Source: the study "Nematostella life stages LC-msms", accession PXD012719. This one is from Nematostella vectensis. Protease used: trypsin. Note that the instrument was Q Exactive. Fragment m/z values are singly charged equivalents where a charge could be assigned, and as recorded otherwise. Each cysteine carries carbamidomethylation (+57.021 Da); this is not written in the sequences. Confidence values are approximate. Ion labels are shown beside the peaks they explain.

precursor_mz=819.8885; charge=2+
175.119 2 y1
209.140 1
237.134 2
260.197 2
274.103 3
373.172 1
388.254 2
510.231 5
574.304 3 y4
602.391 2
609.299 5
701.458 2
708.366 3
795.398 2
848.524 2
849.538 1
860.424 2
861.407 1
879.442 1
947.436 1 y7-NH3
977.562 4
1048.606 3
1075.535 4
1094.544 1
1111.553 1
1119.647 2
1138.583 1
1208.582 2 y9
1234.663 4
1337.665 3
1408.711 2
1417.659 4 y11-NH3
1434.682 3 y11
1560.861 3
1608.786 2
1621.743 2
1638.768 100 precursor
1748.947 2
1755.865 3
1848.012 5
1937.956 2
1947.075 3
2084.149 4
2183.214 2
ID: GFPEMLFQDRNER (highly likely, 90%)
Backbone bonds with an ion: 4 of 12; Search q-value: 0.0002; Organism: Nematostella vectensis; Neutral mass: 1637.762 Da; Stretches of unproven order: G1-F2, P3-E4, M5-D9, R10-E12